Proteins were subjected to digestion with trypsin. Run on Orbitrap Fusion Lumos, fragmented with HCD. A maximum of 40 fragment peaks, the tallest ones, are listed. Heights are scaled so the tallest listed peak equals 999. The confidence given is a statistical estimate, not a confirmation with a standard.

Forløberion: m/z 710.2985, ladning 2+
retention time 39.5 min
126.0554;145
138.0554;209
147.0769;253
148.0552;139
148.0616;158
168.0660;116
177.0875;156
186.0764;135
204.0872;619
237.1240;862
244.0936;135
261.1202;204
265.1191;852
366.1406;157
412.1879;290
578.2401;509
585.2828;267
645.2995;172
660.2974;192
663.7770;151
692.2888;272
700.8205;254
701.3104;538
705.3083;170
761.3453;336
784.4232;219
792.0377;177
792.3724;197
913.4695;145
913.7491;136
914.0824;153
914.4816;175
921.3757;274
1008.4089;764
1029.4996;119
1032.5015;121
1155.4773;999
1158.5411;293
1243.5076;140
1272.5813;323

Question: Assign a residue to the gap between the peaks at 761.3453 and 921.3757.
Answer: A difference of 160.0304 is observed; it matches cysteine (C) with carbamidomethylation, residue mass 160.0306.

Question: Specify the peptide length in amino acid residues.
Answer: A total of 13 residues.

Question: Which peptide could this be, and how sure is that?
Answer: TYFSC[+57.0215]TSAHTSTG 99%

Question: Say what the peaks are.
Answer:
* 177.0875 = y2+
* 237.1240 = a2+
* 265.1191 = b2+
* 412.1879 = b3+
* 578.2401 = y11++
* 660.2974 = y7+
* 663.7770 = b12-H2O++
* 761.3453 = y8+
* 921.3757 = y9+
* 1008.4089 = y10+
* 1155.4773 = y11+
* 1243.5076 = b11+